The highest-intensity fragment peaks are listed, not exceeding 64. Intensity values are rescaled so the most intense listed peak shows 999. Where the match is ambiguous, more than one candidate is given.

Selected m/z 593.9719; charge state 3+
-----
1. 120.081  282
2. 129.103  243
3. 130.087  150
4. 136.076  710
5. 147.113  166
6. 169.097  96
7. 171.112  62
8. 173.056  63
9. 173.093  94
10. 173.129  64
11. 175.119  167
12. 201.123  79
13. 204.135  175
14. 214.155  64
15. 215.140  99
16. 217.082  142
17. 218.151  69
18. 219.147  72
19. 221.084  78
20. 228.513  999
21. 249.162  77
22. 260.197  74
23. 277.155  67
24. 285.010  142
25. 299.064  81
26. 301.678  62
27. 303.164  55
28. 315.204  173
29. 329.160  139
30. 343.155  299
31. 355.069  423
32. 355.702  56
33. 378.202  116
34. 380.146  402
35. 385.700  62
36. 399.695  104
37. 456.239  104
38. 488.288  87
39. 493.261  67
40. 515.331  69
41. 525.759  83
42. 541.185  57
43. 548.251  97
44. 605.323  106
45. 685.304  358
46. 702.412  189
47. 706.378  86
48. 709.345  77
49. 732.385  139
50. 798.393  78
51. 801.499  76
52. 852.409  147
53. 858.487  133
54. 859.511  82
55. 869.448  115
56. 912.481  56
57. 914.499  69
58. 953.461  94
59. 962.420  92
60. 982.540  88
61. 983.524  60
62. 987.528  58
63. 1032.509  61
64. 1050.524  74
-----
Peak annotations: y1 = 147.113, y2 = 204.135, y7 = 605.323, y7(2+) = 303.164, y8 = 706.378, y9 = 869.448, b4 = 548.251, b5 = 685.304, b5(2+) = 343.155, b6 = 798.393, b6(2+) = 399.695, b7(2+) = 456.239, y1-H2O = 129.103, y1-NH3 = 130.087, y9-NH3 = 852.409, int LYT = 378.202, F immonium = 120.081, Y immonium = 136.076
Ranked matches:
#1 ERFDHILYTGSTGVGK - 99%
Elemental formula: C79H122N22O25
Calculated monoisotopic mass: 1778.8951 Da
Precursor error: -0.7 ppm
Matched intensity: 38%
Protein's organism: Homo sapiens
Observed mass: 1778.894 Da
Stretches of unproven order: E1-D4, G10-V14

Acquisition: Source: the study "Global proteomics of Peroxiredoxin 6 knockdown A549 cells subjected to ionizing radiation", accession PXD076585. The biological source of the sample is Homo sapiens. Experimental condition: strain: A549; material: cells. The proteins were cleaved with trypsin. The spectra come from Orbitrap Exploris 480, and fragmentation was by HCD.